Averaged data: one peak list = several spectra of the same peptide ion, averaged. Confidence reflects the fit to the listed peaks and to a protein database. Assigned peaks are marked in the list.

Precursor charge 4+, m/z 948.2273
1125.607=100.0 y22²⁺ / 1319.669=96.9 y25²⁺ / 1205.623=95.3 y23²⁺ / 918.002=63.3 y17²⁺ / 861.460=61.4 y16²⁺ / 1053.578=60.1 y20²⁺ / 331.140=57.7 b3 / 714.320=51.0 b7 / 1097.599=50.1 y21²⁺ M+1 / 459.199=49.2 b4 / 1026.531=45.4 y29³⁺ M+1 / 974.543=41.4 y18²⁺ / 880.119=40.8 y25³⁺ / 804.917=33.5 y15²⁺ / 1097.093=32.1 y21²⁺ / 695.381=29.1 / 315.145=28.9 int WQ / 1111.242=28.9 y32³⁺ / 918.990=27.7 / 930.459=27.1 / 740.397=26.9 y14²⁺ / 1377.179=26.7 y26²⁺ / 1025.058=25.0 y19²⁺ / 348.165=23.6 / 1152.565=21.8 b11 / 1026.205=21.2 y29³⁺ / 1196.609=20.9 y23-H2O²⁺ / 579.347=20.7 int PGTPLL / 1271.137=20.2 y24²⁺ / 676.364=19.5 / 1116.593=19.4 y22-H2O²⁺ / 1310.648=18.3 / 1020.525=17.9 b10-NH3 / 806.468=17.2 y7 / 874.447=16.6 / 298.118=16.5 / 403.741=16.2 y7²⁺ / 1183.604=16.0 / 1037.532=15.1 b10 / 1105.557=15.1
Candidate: SGWQPGTPLLDPMC(+57.02)GSGTLLIEAAMLATDRAPGLHR (very strong)
Chemical formula: C164H265N47O50S3 | Calculated mass: 3788.8801 Da | Cleavages seen: 17 of 35 | Source protein: Ribosomal RNA large subunit methyltransferase K/L (rlmL, P75864) | Order not shown by the fragments: S1-W3, P5-T7, P8-L10, A23-D29, R30-R36

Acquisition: Material from Escherichia coli was analysed. Fragmentation used: HCD.